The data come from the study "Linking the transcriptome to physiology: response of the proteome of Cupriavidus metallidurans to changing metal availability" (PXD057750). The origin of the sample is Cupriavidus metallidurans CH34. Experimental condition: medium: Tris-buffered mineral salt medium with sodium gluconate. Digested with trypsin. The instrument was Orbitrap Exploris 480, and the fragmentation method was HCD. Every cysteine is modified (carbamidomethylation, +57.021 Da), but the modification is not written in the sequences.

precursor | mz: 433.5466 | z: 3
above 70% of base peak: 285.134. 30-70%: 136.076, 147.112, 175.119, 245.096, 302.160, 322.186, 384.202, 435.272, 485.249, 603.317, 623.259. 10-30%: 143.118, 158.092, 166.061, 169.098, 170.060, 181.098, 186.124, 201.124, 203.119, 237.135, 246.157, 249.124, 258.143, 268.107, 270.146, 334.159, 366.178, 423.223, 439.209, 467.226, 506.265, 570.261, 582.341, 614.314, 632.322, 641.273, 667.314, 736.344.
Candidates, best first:
- FHVTFPM[+15.9949]FEK (prob. 99%)
Modifications: oxidation on M7
Elemental formula: C63H87N13O15S
Monoisotopic mass: 1297.6165 Da
Precursor mass error: +1.1 ppm
Share of listed intensity explained: 35%
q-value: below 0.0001
Fragment annotation:
- 147.112: y(1)
- 423.223: y(3)
- 570.261: y(4)
- 667.314: y(5)
- 334.159: y(5)²⁺
- 285.134: b(2)
- 384.202: b(3)
- 485.249: b(4)
- 632.322: b(5)
- 258.143: y(2)-H2O
- 302.160: y(5)-CH4SO²⁺